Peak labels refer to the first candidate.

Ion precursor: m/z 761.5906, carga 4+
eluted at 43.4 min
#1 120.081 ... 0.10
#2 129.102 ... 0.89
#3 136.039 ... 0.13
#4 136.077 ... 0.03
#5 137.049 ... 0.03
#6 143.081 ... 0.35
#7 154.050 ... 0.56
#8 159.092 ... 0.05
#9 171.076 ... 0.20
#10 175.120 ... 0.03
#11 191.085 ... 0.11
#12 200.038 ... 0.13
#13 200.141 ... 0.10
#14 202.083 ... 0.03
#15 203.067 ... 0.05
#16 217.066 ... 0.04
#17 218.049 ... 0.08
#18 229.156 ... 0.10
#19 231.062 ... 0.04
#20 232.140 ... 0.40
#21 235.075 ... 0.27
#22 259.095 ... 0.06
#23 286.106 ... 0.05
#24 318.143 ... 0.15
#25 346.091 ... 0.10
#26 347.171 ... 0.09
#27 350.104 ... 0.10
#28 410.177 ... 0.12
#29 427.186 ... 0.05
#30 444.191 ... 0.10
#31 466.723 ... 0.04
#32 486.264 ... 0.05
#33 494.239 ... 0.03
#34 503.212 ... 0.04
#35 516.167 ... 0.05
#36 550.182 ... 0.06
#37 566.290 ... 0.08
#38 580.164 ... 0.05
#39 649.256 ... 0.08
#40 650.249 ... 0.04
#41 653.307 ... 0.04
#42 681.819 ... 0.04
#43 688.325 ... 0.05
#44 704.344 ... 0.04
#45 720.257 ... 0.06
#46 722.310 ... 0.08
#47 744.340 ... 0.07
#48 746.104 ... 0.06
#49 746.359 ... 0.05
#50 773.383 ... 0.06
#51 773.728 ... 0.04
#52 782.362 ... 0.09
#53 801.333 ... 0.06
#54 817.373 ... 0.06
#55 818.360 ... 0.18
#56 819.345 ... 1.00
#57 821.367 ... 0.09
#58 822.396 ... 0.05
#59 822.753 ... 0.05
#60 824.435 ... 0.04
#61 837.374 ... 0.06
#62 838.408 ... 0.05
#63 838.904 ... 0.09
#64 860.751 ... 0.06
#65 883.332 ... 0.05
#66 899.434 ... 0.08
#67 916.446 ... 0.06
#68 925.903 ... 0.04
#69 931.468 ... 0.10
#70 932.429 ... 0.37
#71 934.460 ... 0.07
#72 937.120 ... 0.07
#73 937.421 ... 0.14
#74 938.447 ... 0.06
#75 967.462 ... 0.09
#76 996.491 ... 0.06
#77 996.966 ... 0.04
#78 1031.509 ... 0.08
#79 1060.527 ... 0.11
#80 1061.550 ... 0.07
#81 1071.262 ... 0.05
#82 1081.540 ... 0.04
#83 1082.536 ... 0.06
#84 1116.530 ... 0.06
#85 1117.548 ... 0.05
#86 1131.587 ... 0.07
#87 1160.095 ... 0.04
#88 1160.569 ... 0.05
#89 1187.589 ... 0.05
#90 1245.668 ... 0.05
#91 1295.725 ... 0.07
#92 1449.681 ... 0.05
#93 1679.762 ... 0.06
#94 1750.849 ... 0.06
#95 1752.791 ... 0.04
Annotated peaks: immonium F = 120.08, b2-CH4SO = 171.08, y1 = 175.12, b2-H2O = 217.07, y2 = 232.14, b2 = 235.08, b3-CH4SO = 286.11, internal-DDD = 346.09, y3 = 347.17, b3 = 350.10, y6++ = 410.18, y7++ = 466.72, y4 = 494.24, y9++ = 566.29, b5 = 580.16, y5 = 722.31, y6 = 819.35, y14++ = 838.41, y14++ 13C = 838.90, b8 = 883.33, y7 = 932.43, y8 = 1060.53, y9 = 1131.59
Best candidate: SM[+15.9949]DDDFGVVKEEISDDNAKLPC[+125.0477]FN[+0.9840]GR [0.90]
Source protein: Segment polarity protein dishevelled homolog DVL-3 (DVL3, Q92997) | Protein positions: 48-73 | Taxon: Homo sapiens

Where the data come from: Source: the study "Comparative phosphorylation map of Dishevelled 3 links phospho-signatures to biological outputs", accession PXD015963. Source organism: Homo sapiens. FLAG-DVL3 immunoprecipitation, SDS-PAGE band excision, trypsin then chymotrypsin in-gel digestion; 1/10 analysed directly, 9/10 TiO2 phosphopeptide enriched; nanoLC C18 65 min gradient, Orbitrap Elite top10 DDA with HCD. Protease for the digest: trypsin. Fragment spectra were generated by HCD and measured on LTQ Orbitrap Elite.